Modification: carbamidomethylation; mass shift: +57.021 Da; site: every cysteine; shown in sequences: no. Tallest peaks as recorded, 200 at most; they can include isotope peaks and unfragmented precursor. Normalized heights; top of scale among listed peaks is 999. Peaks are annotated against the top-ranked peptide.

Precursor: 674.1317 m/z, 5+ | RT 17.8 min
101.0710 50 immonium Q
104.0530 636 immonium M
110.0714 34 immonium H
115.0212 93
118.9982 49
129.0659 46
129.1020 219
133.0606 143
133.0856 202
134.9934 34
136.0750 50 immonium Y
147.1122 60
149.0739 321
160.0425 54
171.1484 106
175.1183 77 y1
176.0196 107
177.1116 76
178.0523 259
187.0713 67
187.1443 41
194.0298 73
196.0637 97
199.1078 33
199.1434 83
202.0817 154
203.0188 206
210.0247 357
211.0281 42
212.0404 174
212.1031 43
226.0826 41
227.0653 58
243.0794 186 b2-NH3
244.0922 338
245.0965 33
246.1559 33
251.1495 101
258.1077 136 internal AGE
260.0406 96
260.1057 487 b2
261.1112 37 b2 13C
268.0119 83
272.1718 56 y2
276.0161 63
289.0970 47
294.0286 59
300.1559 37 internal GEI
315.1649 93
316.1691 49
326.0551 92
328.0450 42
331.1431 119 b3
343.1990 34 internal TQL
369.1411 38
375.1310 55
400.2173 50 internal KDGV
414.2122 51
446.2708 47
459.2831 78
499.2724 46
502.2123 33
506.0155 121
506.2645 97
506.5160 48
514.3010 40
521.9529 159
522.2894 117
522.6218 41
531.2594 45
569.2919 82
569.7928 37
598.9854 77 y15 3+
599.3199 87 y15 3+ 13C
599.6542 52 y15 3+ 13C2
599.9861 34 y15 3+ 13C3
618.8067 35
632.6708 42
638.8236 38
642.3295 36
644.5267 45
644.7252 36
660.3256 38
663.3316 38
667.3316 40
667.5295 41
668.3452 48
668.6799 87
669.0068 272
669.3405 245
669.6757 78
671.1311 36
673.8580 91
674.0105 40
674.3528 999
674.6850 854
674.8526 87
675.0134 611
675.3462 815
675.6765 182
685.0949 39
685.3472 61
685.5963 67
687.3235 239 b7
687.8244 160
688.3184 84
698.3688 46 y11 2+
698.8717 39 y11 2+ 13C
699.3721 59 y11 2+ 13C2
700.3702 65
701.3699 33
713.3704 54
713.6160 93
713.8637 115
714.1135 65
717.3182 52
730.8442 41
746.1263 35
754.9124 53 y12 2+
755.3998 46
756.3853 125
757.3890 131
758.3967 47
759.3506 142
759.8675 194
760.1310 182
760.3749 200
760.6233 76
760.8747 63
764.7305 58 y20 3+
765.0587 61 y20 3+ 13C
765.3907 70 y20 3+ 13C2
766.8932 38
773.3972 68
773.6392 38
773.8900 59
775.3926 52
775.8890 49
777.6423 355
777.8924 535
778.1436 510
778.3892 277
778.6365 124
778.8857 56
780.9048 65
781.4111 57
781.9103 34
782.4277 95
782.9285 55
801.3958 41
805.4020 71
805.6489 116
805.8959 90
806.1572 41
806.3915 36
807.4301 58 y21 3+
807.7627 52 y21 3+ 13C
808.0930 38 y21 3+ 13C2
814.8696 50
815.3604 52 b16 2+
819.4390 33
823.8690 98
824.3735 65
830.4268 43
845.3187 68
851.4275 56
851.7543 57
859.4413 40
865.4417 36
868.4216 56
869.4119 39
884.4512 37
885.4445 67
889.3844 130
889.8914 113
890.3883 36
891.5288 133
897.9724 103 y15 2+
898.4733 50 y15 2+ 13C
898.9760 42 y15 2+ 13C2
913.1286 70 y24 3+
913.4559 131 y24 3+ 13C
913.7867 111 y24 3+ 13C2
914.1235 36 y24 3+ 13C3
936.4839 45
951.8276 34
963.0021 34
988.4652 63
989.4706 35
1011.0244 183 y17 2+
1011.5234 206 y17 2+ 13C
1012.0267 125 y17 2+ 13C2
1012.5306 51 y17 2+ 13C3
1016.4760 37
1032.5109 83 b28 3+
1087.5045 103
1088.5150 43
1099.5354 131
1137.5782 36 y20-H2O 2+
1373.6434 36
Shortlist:
1. MQAGEIGEMKDGVPEGTQLQAHRNPTYRPR	0.90
PTMs: none
Theoretical neutral mass: 3365.6357 Da
Bond coverage: 13 of 29
Protein: Y-box-binding protein 3 (Ybx3, Q9JKB3)
Residues: 251-280
Organism: Mus musculus

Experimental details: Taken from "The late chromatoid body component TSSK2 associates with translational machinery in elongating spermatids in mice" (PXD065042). The specimen is from Mus musculus. Sample details: strain: C57BL/6; material: testis lysate; treatment: anti-TSSK2 immunoprecipitation; extract: co-immunoprecipitation on Protein G beads. Proteins were subjected to digestion with trypsin. Instrument: Q Exactive HF (fragmentation by HCD).